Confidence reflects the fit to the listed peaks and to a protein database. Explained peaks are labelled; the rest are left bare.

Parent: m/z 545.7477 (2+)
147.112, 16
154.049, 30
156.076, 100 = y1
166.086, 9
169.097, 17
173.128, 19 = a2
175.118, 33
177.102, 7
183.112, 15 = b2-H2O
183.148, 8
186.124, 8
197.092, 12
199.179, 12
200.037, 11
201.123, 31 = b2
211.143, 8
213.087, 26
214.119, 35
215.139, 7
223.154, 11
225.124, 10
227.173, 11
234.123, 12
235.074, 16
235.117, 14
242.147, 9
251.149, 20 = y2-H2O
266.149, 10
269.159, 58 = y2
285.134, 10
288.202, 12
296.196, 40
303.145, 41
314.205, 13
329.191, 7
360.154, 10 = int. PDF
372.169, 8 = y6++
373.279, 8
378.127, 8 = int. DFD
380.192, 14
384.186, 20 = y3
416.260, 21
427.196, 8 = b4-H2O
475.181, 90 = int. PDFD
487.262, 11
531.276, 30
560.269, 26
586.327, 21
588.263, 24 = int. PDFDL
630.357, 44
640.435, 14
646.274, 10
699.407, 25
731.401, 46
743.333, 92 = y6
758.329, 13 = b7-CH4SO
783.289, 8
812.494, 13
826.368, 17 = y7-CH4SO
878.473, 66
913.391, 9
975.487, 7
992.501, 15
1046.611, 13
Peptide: ISM[Oxidation]PDFDLH - very strong
Mods: oxidation on M3
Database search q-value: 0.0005
Taxon: Homo sapiens
Stretches of unproven order: I1-S2, P4-F6

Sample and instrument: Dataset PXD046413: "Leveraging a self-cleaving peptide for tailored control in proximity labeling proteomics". The sample originates from Homo sapiens. Recorded for this sample: material: cells; extract: streptavidin pull-down of biotinylated proteins. Digest: trypsin. Instrument | Q Exactive HF. Multiply charged fragments may be listed at their singly charged m/z, since the data were charge-deconvoluted.